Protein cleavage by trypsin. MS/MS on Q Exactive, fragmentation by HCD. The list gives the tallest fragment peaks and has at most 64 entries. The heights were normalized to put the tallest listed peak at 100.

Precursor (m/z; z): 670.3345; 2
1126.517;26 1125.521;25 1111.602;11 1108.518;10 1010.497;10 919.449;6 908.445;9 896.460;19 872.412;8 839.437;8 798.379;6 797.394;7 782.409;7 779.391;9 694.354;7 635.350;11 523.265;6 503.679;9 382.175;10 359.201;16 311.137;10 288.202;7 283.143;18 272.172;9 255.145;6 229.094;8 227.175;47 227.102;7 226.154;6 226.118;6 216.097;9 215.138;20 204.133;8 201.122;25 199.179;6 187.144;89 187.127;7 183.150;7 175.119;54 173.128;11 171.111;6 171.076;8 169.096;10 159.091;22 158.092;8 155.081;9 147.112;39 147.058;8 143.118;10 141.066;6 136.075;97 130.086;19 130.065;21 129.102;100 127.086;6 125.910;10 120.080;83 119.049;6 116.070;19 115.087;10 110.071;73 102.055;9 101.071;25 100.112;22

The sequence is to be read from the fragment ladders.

At charge 2+, a precursor m/z of 670.3345 gives a neutral mass of 1338.654 Da.

From the C-terminus, the y series, with water plus one proton (19.018) as its origin:
y1 175.119: +156.101 = R
y2 272.172: +97.053 = P
y3 359.201: +87.029 = S
y5 635.350: +276.149 = a mass that would fit L/I + Y
y6 782.409: +147.059 = F
y7 839.437: +57.028 = G
y8 896.460: +57.023 = G
y9 1010.497: +114.037 = N
y10 1125.521: +115.024 = D
From the end of the y ladder to the whole peptide (MH+): 214.14 = a mass that would fit L/I + T

Reading, N- to C-terminus: {214.14}DNGGF{276.149}SPR (unresolved stretches are given as masses).

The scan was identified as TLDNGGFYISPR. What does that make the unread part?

214.14: TL, 214.132 by calculation
276.149: YI, 276.147 by calculation
Its calculated mass is 1338.657 Da, and the precursor gives 1338.654.

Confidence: 99%
Peak annotations:
immonium F	120.08
immonium Y	136.08
y1-17	158.09
y1	175.12
a2	187.14
b2	215.14
int(NGG)	229.09
y2-17	255.15
y2	272.17
y3	359.20
y5	635.35
y6	782.41
y7	839.44
y8	896.46
y9	1010.50
y10-17	1108.52
y10	1125.52
y10 isotope	1126.52